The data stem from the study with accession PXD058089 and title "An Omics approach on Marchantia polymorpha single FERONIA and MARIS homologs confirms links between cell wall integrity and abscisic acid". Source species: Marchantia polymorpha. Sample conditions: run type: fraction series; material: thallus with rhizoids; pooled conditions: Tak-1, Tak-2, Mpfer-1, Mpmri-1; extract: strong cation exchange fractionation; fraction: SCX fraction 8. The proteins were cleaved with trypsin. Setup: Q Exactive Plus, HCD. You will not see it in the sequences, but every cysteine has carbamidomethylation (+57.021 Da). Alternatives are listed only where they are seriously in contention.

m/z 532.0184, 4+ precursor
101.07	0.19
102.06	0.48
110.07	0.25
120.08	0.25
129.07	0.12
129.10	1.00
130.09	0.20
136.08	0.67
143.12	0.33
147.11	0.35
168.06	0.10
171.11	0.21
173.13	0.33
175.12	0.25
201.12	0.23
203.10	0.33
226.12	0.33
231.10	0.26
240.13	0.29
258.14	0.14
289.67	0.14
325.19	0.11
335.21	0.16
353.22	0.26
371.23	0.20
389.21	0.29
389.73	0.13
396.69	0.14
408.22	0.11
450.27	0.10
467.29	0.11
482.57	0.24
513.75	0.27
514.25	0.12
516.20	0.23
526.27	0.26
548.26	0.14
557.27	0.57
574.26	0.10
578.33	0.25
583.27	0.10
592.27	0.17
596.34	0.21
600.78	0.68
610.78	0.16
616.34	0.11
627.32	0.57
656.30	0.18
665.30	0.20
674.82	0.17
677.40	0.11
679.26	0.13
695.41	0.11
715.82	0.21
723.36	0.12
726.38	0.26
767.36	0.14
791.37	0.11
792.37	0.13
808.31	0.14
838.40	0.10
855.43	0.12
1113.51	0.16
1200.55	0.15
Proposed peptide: EKLPQVTESSGNEVTHGNAK (99%)
Matched intensity: 69%
Cleavages seen: 14 of 19
Source protein: Histidine--tRNA ligase, cytoplasmic (AXG93_3415s1320, A0A176WGV7)
Taxon: Marchantia polymorpha
Measured neutral mass: 2124.044 Da
Residues the ladder does not order: E1-K2, P4-Q5, G11-N12, G17-A19
Ions assigned:
y1 +K: 147.11
y4 +GNA: 389.21
y5 +H: 526.27
y6 +T: 627.32
y7 +V: 726.38
y8 +E: 855.43
y10^2 +GN: 513.75
y11 +S: 1113.51
y11^2: 557.27
y12 +S: 1200.55
y12^2: 600.78
y13^2 +E: 665.30
y14^2 +T: 715.82
b2 +EK: 258.14
b3 +L: 371.23
b5 +PQ: 596.34
b6 +V: 695.41
y1-18: 129.10
y1-17: 130.09
y2-17: 201.12
y8-17: 838.40
y11-18^2: 548.26
y12-17^2: 592.27
y13-18^2: 656.30
b2-18: 240.13
b3-18: 353.22
b4-18: 450.27
b5-18: 578.33
b5-18^2: 289.67
b6-18: 677.40
b7-18^2: 389.73
a1: 102.06
int TE-28: 203.10
int PQ: 226.12
int TE: 231.10
int PQV: 325.19
int KLPQ: 467.29
imm. Q: 101.07
imm. H: 110.07